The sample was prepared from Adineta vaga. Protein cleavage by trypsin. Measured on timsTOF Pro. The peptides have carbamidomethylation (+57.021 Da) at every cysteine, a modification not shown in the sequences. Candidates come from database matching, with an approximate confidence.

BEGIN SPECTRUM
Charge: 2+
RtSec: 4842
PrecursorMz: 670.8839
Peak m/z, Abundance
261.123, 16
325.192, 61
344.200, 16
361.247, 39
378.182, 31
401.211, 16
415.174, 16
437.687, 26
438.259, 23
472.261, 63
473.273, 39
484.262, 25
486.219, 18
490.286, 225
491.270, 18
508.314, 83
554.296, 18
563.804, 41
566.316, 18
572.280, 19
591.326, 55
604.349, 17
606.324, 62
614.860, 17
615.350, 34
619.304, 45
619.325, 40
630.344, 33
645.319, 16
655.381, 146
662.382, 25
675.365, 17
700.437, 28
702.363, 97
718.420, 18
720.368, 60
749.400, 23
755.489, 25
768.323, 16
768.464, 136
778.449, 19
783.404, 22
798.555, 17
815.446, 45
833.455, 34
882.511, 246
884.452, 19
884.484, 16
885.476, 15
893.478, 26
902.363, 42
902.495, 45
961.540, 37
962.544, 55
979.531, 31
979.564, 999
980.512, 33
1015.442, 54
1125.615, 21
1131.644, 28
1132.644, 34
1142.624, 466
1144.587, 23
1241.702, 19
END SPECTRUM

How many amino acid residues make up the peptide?
Residues: 11.

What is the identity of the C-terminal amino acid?
Lysine [K].

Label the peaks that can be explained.
361.247 = y3; 508.314 = y4; 655.381 = y5; 768.464 = y6; 882.511 = y7; 979.564 = y8; 490.286 = y8^2; 1142.624 = y9; 1241.702 = y10; 833.455 = b7; 962.544 = y8-NH3; 344.200 = b3-H2O; 815.446 = b7-H2O; 261.123 = internal-YP; 619.325 = internal-PNIFF; 720.368 = internal-PNIFFT

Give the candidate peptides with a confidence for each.
VVYPNIFFTIK
How sure: 0.99

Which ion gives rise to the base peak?
Peak at m/z 979.564, assigned y8: the last 8 residues (PNIFFTIK), charge 1+.

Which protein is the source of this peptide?
Uncharacterized protein (EDS130_LOCUS9740, A0A814G9K2, Adineta ricciae), residues 47 to 57; the same sequence is also encoded elsewhere (other genes: 2).

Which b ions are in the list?
b7.